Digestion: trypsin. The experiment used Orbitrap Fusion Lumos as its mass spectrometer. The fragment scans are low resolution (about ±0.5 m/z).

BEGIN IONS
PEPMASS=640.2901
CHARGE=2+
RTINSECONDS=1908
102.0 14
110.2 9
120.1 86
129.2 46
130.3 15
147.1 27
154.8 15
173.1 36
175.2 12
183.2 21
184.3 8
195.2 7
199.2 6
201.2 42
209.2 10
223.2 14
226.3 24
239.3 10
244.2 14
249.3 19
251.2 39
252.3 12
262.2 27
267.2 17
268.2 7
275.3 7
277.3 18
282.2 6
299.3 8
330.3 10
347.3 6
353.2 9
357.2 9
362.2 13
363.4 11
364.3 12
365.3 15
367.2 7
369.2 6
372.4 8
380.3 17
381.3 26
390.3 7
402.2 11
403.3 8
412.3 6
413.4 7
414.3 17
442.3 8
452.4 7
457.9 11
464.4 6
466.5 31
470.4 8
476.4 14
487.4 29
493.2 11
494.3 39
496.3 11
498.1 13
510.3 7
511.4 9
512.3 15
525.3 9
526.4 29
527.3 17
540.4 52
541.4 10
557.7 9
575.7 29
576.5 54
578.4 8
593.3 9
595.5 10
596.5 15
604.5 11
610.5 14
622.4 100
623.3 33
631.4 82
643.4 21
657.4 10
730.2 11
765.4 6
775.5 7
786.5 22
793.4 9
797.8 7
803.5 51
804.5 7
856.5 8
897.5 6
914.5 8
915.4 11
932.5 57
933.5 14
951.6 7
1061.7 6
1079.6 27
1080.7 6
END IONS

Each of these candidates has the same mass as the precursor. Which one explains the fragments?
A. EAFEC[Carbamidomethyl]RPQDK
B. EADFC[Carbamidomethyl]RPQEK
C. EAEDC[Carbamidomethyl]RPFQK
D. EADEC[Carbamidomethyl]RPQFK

A, i.e. EAFEC[Carbamidomethyl]RPQDK. The number of matched b and y ions is 14 for A, 8 for B, 8 for C and 7 for D.

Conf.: 99%
Peaks accounted for: a1 (102.0) | imm F (120.1) | y1-H2O (129.2) | y1 (147.1) | a2 (173.1) | b2-H2O (183.2) | b2 (201.2) | y2-H2O (244.2) | y2 (262.2) | b3-H2O (330.3) | y3-H2O (372.4) | y3 (390.3) | y4 (487.4) | y8 2+ (540.4) | precursor-H2O 2+ (631.4) | y5 (643.4) | a6 (765.4) | b6-H2O (775.5) | b6 (793.4) | y6 (803.5) | y6 13C (804.5) | y7-H2O (914.5) | y7-NH3 (915.4) | y7 (932.5) | y7 13C (933.5) | y8-H2O (1061.7) | y8 (1079.6) | y8 13C (1080.7)